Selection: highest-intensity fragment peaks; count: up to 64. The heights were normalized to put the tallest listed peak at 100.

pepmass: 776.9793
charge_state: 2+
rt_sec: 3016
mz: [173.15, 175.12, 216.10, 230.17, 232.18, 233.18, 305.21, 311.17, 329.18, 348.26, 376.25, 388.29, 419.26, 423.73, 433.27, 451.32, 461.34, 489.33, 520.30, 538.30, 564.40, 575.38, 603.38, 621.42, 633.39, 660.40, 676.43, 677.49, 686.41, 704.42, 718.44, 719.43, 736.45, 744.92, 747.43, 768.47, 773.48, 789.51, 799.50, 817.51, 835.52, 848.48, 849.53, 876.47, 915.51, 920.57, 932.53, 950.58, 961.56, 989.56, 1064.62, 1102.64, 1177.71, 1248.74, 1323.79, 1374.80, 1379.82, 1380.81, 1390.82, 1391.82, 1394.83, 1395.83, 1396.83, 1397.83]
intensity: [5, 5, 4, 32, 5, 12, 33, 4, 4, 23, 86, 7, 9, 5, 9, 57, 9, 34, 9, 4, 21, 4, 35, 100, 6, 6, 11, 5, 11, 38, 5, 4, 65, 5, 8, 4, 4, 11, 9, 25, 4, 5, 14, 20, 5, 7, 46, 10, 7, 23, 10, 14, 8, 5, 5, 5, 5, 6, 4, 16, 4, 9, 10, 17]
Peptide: (tmtpro)-NTINEIIK(tmtpro), probability 99%
Modifications: a TMTpro tag on the N-terminus and a TMTpro tag on K8; Monoisotopic mass: 1551.9481 Da; Bond coverage: 7 of 7; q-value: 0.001; Organism: Homo sapiens; Neutral mass: 1551.944 Da; Residues the ladder does not order: none
Fragment ions: 451.32 -> y(1) | 564.40 -> y(2) | 677.49 -> y(3) | 920.57 -> y(5) | 419.26 -> b(1) | 520.30 -> b(2) | 633.39 -> b(3) | 747.43 -> b(4) | 876.47 -> b(5) | 989.56 -> b(6) | 1102.64 -> b(7) | 848.48 -> a(5) | 961.56 -> a(6) | 768.47 -> p-NH3++ | 305.21 -> cleaved tag

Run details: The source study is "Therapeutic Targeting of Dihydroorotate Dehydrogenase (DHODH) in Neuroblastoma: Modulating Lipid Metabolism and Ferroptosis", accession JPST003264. Species of origin: Homo sapiens. Sample details: strain: SK-N-BE(2)C; material: cells; medium: DMEM with 10% fetal bovine serum; mixed conditions: Regorafenib vs DMSO vehicle, DHODH shRNA knockdown vs LacZ control; fraction: fraction 7. enzyme=trypsin. Peptides were fragmented with HCD and the spectra were recorded on Orbitrap Fusion Lumos.